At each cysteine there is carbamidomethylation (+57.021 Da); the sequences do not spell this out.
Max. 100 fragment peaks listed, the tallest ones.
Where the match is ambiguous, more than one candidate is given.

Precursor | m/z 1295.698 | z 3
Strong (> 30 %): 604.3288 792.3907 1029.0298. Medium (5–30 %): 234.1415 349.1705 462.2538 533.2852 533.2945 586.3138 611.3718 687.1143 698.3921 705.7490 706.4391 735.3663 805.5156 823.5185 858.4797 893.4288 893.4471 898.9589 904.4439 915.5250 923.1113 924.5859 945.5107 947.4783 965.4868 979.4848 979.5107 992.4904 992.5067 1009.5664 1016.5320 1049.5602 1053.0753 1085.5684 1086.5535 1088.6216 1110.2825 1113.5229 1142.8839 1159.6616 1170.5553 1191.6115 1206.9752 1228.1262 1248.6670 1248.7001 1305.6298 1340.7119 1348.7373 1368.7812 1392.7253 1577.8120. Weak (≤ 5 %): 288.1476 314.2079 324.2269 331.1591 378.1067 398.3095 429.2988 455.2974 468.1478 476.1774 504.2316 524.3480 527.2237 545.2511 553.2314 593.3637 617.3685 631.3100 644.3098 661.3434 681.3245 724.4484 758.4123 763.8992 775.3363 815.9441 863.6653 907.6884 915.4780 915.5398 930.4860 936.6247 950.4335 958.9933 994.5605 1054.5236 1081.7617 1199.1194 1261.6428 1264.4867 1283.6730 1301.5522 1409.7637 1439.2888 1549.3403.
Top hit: YFSFPGELLMRMLQMLVLPLIISSLVTGMAALDSK
Reliability: strong, 90%
Mods: none | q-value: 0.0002 | Protein: Excitatory amino acid transporter 1 (Slc1a3, P24942) | Position in protein: 80-114 | Residues the ladder does not order: Y1-L9, M10-L16, P19-I21, I22-L25, S34-K35
Peak assignments: 234.14 = y(2), 288.15 = MR internal, 314.21 = IIS internal, 324.23 = LPL internal, 331.16 = y(3)-18, 349.17 = y(3), 462.25 = y(4), 504.23 = MLQM internal, 527.22 = b(4)-18, 533.29 = y(5), 586.31 = y(6)-18, 604.33 = y(6), 611.37 = PLIISS internal, 735.37 = y(7), 792.39 = y(8), 858.48 = y(17)^2, 893.45 = y(9), 979.48 = b(16)^2, 992.51 = y(10), 1029.03 = b(17)^2, 1054.52 = b(9), 1085.57 = b(18)^2, 1261.64 = y(13)-18, 1392.73 = y(14)

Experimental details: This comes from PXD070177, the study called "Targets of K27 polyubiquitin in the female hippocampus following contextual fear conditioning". The analysed material came from Rattus norvegicus. Recorded for this sample: strain: Sprague-Dawley; material: dorsal hippocampus CA1; extract: K27 polyubiquitin immunoprecipitation; sex: female. Proteolysis was carried out with trypsin. Instrument: Bruker Daltonics timsTOF series.